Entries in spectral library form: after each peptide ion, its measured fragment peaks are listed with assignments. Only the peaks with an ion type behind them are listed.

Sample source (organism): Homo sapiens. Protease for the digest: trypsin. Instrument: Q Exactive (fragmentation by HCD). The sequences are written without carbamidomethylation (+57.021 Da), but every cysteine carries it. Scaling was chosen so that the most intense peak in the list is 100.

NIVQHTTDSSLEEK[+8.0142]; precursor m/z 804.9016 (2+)
{200.1389, 100} = a2 | {228.1336, 87} = b2 | {137.1161, 31} = y1-H2O | {1154.5356, 30} = y10 | {266.1580, 29} = y2-H2O |
{110.0716, 27} = Imm-H | {1017.4818, 26} = y9 | {155.1272, 25} = y1 | {327.2021, 22} = b3 | {102.0552, 22} = Imm-E |
{284.1688, 19} = y2 | {916.4292, 15} = y8 | {395.2001, 15} = y3-H2O | {577.7722, 14} = y10^2 | {796.3880, 12} = precursor-NH3^2 |
{101.0713, 11} = Imm-Q | {1265.5588, 11} = y11-NH3 | {633.2905, 10} = y11-NH3^2 | {592.3138, 10} = b5 | {568.7666, 10} = y10-H2O^2 |
{700.3593, 9} = y6 | {632.7935, 9} = y11-H2O^2 | {691.3365, 8} = y12^2 | {413.2119, 8} = y3 | {1264.5884, 8} = y11-H2O |
{211.1071, 8} = b2-NH3
Estimated confidence: very strong

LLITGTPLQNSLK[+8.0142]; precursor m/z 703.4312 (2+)
{227.1747, 100} = b2 | {199.1799, 96} = a2 | {807.4784, 63} = y7 | {1066.5953, 45} = y10 | {965.5492, 30} = y9 |
{339.2010, 25} = PLQ internal | {469.2850, 16} = y4 | {1179.6854, 15} = y11 | {137.1160, 13} = y1-H2O | {597.3446, 12} = y5 |
{101.0711, 12} = Imm-Q | {440.2470, 9} = TPLQ internal | {315.1664, 9} = NSL internal | {155.1272, 8} = y1 | {1048.5826, 8} = y10-H2O |
{908.5281, 8} = y8 | {580.3195, 7} = y5-NH3 | {790.4520, 7} = y7-NH3
Estimated confidence: very strong